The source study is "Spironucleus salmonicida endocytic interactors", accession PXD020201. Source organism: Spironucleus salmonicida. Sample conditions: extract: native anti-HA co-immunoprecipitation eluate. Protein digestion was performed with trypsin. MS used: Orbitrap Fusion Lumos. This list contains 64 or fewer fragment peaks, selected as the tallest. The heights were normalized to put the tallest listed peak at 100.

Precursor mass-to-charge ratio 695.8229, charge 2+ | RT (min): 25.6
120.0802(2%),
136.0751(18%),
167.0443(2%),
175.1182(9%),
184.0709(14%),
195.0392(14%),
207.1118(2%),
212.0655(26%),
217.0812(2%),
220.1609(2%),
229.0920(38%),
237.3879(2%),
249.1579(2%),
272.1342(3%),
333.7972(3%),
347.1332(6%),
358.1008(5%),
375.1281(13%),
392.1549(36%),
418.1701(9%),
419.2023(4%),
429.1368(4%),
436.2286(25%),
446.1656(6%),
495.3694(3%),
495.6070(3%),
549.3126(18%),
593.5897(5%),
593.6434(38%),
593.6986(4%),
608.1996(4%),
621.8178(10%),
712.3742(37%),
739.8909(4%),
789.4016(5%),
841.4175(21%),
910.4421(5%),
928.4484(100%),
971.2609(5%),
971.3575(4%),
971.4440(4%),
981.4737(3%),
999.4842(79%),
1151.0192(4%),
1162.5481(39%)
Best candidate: NNYASEYIFNR
Probability: 99%
PTMs: none
Chemical formula: C62H87N17O20
Precursor mass error: -0.1 ppm
Species: Spironucleus salmonicida
Precursor neutral mass: 1389.631 Da
Stretches of unproven order: F9-N10
What each peak is:
- 928.4484: y7
- 999.4842: y8
- 1162.5481: y9
- 229.0920: b2
- 712.3742: y5
- 392.1549: b3
- 212.0655: b2-NH3
- 436.2286: y3
- 841.4175: y6
- 549.3126: y4
- 136.0751: immonium Y
- 375.1281: b3-NH3
- 175.1182: y1
- 446.1656: b4-NH3
- 910.4421: y7-H2O
- 419.2023: y3-NH3
- 981.4737: y8-H2O
- 272.1342: y2-NH3
- 217.0812: int. SE
- 120.0802: immonium F